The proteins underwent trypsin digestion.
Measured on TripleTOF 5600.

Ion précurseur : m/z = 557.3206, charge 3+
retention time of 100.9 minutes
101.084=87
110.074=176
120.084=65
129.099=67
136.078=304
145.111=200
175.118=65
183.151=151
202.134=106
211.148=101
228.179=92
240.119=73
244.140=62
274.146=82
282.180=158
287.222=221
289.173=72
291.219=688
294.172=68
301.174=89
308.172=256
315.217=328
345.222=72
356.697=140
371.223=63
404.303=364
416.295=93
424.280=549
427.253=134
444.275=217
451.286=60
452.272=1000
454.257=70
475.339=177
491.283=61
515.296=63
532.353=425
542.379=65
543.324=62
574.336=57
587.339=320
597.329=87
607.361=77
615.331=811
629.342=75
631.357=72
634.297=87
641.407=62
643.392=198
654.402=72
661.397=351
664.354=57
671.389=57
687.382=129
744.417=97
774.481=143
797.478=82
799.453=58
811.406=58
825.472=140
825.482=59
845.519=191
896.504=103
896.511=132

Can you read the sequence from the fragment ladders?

Precursor m/z 557.3206, charge 3+, neutral mass 1668.940 Da.

y series, read from the C-terminus, beginning at water plus a proton (19.018):
y1 291.219: +272.201 = K(+144.10)
y2 404.303: +113.084 = L/I
y3 475.339: +71.036 = A
y4 532.353: +57.014 = G
y5 661.397: +129.044 = E
y6 774.481: +113.084 = L/I
y7 845.519: +71.038 = A
Last y ion to MH+: 824.43 = a stretch that the mass alone does not identify

b series from the N-terminal end, starting value H+ (1.007):
b1 202.134: +201.127 = G with the terminal +144.10
b2 315.217: +113.083 = L/I
b3 452.272: +137.055 = H
b4 615.331: +163.059 = Y
b6 825.472: +210.141 = a gap, perhaps L/I + P
b7 896.511: +71.039 = A

Sequence with mass gaps: (+144.10)-GLHY{210.141}ALEGALK(+144.10). Any L could be I.

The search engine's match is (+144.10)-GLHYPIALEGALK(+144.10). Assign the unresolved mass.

210.141 Da is PI, whose residues add up to 210.137.
Peptide mass: 1668.981 Da (calculated).

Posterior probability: 90%
Matched peaks: 110.07 is immonium H; 136.08 is immonium Y; 202.13 is b(1); 282.18 is PIA internal; 287.22 is a(2); 291.22 is y(1); 308.17 is b(4)^2; 315.22 is b(2); 356.70 is b(5)^2; 404.30 is y(2); 424.28 is a(3); 427.25 is IALE internal; 452.27 is b(3); 475.34 is y(3); 532.35 is y(4); 587.34 is a(4); 597.33 is b(4)-H2O; 615.33 is b(4); 643.39 is y(5)-H2O; 661.40 is y(5); 774.48 is y(6); 797.48 is a(6); 825.47 is b(6); 845.52 is y(7); 896.51 is b(7)